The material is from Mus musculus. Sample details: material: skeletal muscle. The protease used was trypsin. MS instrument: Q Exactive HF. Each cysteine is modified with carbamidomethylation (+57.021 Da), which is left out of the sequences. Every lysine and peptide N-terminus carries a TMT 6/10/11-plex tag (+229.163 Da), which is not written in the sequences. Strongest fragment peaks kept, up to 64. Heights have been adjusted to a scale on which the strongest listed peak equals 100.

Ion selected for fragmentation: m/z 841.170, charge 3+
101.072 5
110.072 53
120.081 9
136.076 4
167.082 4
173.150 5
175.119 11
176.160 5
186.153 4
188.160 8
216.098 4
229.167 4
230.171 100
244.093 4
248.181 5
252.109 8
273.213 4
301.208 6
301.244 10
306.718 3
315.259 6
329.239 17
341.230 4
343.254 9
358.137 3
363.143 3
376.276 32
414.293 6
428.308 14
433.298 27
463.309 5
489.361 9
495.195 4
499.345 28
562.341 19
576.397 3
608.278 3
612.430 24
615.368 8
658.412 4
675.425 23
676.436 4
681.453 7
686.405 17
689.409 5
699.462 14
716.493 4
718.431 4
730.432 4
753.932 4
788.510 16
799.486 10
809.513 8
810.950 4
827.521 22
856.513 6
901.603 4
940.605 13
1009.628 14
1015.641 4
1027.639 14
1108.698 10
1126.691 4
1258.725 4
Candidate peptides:
* VVALSQLSVHNENLLLEGK | high
Modified residues: only the fixed ones
Calculated monoisotopic mass: 2520.4681 Da
Intensity explained: 73%
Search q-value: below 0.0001
Protein match: Nesprin-1 (Syne1, Q6ZWR6)
Location: 6146-6164
Species: Mus musculus
Peak identities:
m/z 101.072: imm Q
m/z 110.072: imm H
m/z 216.098: internal SQ
m/z 230.171: whole tag
m/z 244.093: internal NE
m/z 252.109: internal HN
m/z 301.244: a1
m/z 329.239: b1
m/z 358.137: internal NEN
m/z 376.276: y1
m/z 428.308: b2
m/z 433.298: y2
m/z 495.195: internal HNEN
m/z 499.345: b3
m/z 562.341: y3
m/z 612.430: b4
m/z 675.425: y4
m/z 681.453: b5-H2O
m/z 689.409: b11²⁺
m/z 699.462: b5
m/z 753.932: b12²⁺
m/z 788.510: y5
m/z 809.513: b6-H2O
m/z 810.950: b13²⁺
m/z 827.521: b6
m/z 940.605: b7
m/z 1009.628: b8-H2O
m/z 1015.641: y7
m/z 1027.639: b8
m/z 1108.698: b9-H2O
m/z 1258.725: y9